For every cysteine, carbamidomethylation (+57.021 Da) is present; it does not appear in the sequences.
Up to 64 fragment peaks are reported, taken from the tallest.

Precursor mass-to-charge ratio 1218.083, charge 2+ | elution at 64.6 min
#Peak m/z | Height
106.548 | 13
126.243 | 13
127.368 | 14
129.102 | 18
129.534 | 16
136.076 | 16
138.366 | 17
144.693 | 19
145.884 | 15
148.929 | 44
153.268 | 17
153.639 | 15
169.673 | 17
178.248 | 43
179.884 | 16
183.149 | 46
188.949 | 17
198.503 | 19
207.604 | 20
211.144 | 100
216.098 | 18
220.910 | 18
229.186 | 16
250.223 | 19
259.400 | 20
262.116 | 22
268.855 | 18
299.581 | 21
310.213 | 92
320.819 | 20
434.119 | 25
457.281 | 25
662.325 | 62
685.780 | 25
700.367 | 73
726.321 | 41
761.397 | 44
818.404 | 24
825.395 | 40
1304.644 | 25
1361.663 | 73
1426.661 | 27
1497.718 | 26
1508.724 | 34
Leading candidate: [+26.0157]-IAVFNEYFGGGMNAIVFQEM[+15.9949]R
Match confidence: 40%
Measured neutral mass: 2434.151 Da
Fragment ions:
211.144: b2
310.213: b3
1361.663: y13-64
700.367: b6
662.325: y5-64
183.149: a2
761.397: y6-64
726.321: y5
825.395: y6
1508.724: y14-64
457.281: b4
1304.644: y12-64
136.076: imm(Y)

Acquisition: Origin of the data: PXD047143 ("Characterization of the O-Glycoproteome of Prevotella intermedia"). Species sampled: Prevotella intermedia ATCC 25611 = DSM 20706. The sample: strain: ATCC 25611. Proteolytic enzyme: trypsin. Data acquired on Orbitrap Fusion Lumos.